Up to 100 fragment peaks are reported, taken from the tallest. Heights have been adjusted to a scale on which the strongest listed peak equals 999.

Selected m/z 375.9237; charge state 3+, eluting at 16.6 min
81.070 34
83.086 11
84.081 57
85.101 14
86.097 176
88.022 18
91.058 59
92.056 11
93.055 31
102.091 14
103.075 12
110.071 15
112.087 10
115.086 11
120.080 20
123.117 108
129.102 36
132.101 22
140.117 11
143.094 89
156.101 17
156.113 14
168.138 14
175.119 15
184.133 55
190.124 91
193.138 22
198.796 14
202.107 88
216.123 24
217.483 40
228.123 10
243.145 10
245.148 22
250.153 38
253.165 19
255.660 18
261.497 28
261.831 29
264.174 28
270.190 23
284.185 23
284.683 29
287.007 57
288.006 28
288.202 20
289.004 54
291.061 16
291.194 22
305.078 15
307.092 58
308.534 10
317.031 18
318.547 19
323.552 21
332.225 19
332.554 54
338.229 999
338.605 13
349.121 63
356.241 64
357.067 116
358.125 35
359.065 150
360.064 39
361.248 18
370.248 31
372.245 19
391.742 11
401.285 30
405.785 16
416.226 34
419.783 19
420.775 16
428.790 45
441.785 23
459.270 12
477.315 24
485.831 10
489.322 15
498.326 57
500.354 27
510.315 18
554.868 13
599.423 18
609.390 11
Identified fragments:
86.097: imm L/I
112.087: imm R-17
132.101: y1
253.165: b2-17
255.660: b4-17^2+
264.174: b4^2+
270.190: b2
288.202: y2
338.229: y8^3+
370.248: precursor-17^3+
401.285: y3
419.783: b7^2+
428.790: y7^2+
489.322: b8-17^2+
498.326: y8-17^2+
500.354: y4
510.315: b4-17
599.423: y5
Likeliest peptide: LRTRVVLRI (confidence 99%)
Formula: C50H96N18O11; Calculated monoisotopic mass: 1124.7506 Da; Error: -1.2 ppm; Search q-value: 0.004; Protein's organism: Homo sapiens; Order not fixed by the main ion series: T3-R4

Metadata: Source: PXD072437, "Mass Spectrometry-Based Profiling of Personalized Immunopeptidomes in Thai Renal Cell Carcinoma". In terms of species, the sample is from Homo sapiens. Experimental condition: material: kidney tumour tissue; clinical group: renal cell carcinoma; extract: HLA class I immunopeptides (W6/32 immunoprecipitation); fraction: 4. No protease was added before measurement. Data were collected on Q Exactive HF.